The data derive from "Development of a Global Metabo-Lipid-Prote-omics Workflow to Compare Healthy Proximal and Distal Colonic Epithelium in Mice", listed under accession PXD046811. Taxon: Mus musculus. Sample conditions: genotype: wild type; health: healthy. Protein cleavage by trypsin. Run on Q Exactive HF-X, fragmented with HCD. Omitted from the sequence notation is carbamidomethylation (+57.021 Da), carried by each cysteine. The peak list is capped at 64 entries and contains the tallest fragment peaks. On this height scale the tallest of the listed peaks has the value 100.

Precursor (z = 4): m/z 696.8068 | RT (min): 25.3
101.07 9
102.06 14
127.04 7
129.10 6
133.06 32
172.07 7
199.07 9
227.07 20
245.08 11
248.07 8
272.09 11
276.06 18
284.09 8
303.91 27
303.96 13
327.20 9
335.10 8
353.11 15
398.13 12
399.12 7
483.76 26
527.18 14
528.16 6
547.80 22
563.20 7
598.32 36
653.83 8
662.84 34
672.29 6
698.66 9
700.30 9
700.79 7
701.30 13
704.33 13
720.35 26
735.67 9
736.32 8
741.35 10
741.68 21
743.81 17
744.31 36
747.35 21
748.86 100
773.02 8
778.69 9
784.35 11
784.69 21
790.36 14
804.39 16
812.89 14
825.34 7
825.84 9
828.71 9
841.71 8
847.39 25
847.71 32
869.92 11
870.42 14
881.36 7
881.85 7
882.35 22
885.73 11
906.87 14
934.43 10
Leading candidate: EDGNEEDKENQGDETQGQQPPQRR (0.99)
Modified residues: none | Formula: C108H170N38O49 | Calculated mass: 2783.1979 Da | Mass error: +0.1 ppm | Intensity explained: 52% | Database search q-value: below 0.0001 | From protein: Y-box-binding protein 1 (Ybx1, P62960) | Residues the ladder does not order: G3-N4, D7-K8, G17-Q19, P20-R24
Peak labels: 327.20 = y5^2+, 483.76 = y8^2+ +GQQ, 547.80 = y9^2+ +Q, 598.32 = y10^2+ +T, 662.84 = y11^2+ +E, 720.35 = y12^2+ +D, 748.86 = y13^2+ +G, 812.89 = y14^2+ +Q, 869.92 = y15^2+ +N, 934.43 = y16^2+ +E, 704.33 = y18^3+ +DK, 747.35 = y19^3+ +E, 790.36 = y20^3+ +E, 847.39 = y22^3+ +GN, 885.73 = y23^3+ +D, 245.08 = b2 +ED, 653.83 = y11-H2O^2+, 804.39 = y14-NH3^2+, 227.07 = b2-H2O, 284.09 = b3-H2O, 398.13 = b4-H2O, 399.12 = b4-NH3, 527.18 = b5-H2O, 528.16 = b5-NH3, 102.06 = a1, 172.07 = GN internal, 101.07 = immonium Q, 870.42 = y15^2+ M+1